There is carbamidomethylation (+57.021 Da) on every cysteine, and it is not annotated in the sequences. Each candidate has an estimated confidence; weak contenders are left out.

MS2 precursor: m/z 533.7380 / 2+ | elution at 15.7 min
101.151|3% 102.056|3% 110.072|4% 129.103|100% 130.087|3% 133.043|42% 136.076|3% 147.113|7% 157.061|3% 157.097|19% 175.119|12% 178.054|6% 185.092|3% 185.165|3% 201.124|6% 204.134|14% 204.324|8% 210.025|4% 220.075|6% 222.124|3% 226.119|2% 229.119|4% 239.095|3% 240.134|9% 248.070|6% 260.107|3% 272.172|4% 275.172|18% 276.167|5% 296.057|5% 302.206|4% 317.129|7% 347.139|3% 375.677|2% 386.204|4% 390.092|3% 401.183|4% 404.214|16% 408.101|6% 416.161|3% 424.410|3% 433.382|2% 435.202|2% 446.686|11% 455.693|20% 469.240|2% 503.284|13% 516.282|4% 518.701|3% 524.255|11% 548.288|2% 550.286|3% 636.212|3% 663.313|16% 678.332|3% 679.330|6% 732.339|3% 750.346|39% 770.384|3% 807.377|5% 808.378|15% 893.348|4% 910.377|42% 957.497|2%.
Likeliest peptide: GVCSCVEAGK
Estimated probability: 0.99
Not ruled out: -
Molecular formula: C41H71N13O16S2
Mass error: +2.9 ppm
Intensity explained: 72%
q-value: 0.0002
Species: Homo sapiens
Fragment matches:
a2: 129.103
y8: 910.377
imm(C(cam)): 133.043
y7: 750.346
y8^2: 455.693
b2: 157.097
y3: 275.172
y6: 663.313
y4: 404.214
y2: 204.134
y5: 503.284
y8-H2O^2: 446.686
y1: 147.113
b3: 317.129
int(CS-CO): 220.075
int(CS): 248.070
int(CSC): 408.101
int(VE-CO): 201.124
y4-H2O: 386.204
int(VE): 229.119
y8-NH3: 893.348
int(VCS): 347.139
y7-H2O: 732.339
imm(E): 102.056
int(VC): 260.107
y1-NH3: 130.087
int(CSC-H2O): 390.092
y7^2: 375.677

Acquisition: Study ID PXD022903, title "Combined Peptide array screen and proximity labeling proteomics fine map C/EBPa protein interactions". The biological source of the sample is Homo sapiens. Experimental condition: strain: NB4; material: cells; extract: neutravidin pulldown of biotinylated proteins; method: BioID, label-free DDA, Q Exactive HF-X. Digestion protease: trypsin. The peptide ions were fragmented by HCD.